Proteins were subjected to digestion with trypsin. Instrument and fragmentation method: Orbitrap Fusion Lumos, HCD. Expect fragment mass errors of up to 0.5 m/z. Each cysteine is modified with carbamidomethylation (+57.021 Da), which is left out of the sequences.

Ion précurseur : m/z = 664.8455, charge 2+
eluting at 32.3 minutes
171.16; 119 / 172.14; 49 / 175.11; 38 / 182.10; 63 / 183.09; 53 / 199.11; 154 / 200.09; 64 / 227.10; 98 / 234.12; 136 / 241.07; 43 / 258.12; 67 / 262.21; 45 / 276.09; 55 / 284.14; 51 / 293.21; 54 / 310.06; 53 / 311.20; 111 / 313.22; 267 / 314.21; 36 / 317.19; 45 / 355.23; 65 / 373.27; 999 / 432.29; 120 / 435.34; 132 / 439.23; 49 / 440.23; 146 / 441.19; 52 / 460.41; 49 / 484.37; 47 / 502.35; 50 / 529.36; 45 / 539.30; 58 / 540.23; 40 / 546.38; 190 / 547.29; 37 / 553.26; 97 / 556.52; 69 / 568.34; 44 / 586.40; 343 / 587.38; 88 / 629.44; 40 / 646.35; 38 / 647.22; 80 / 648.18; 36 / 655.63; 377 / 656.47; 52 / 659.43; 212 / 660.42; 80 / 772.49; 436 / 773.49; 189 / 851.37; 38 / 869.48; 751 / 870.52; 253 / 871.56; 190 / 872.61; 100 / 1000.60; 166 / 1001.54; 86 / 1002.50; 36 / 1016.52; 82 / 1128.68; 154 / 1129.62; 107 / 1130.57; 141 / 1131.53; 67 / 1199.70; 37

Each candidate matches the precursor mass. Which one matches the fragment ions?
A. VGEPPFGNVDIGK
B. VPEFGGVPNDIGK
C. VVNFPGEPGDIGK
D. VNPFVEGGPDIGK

C
b and y ions matched in the spectrum: 3 for A, 5 for B, 12 for C and 8 for D.

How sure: 0.99
Ions assigned:
| m/z | ion |
|---|---|
| 317.19 | y_3 |
| 432.29 | y_4 |
| 586.40 | y_6 |
| 772.49 | y_8 |
| 869.48 | y_9 |
| 435.34 | y_9 2+ |
| 1016.52 | y_10 |
| 1130.57 | y_11 |
| 199.11 | b_2 |
| 313.22 | b_3 |
| 460.41 | b_4 |
| 568.34 | y_6-H2O |
| 851.37 | y_9-H2O |
| 539.30 | b_5-H2O |
| 171.16 | a_2 |
| 529.36 | a_5 |
| 655.63 | precursor-H2O 2+ |
| 587.38 | y_6 M+1 |
| 773.49 | y_8 M+1 |
| 870.52 | y_9 M+1 |
| 1131.53 | y_11 M+1 |